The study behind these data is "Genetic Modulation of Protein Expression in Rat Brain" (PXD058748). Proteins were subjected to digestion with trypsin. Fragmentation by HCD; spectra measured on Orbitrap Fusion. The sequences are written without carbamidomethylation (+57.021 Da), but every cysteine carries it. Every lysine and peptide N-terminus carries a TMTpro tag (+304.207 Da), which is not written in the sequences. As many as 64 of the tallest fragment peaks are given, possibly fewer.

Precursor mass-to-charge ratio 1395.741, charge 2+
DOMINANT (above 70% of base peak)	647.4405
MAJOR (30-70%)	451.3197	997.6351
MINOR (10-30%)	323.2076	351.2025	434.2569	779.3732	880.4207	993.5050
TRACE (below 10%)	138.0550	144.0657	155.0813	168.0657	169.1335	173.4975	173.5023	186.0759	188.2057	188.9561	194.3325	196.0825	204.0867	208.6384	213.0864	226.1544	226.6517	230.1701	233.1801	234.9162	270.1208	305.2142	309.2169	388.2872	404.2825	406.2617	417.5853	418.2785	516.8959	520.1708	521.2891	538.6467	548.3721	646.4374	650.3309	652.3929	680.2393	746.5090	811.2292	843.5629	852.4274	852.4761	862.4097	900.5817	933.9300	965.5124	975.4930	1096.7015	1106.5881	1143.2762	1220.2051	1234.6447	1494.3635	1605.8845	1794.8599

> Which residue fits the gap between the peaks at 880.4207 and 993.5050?
Delta = 113.0843; match: leucine or isoleucine (L/I) (residue mass 113.0841).

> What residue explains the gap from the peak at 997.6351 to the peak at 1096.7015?
The two peaks differ by 99.0664; this matches valine (V), residue mass 99.0684.

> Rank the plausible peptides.
ESEETIIQTDEDVPGPVPVK [0.90]

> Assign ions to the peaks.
{"PG internal": 155.0813, "intact tag": 305.2142, "VPGP internal": 351.2025, "a1": 406.2617, "b1": 434.2569, "y1": 451.3197, "b2": 521.2891, "y3": 647.4405, "b3": 650.3309, "y4": 746.5090, "b4": 779.3732, "y5": 843.5629, "a5": 852.4274, "b5-H2O": 862.4097, "b5": 880.4207, "y6": 900.5817, "a6": 965.5124, "b6-H2O": 975.4930, "b6": 993.5050, "y7": 997.6351, "y8": 1096.7015, "b7": 1106.5881, "b8": 1234.6447}

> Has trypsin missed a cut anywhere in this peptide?
Missed cleavages: none.

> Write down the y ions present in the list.
y1, y3, y4, y5, y6, y7 and y8.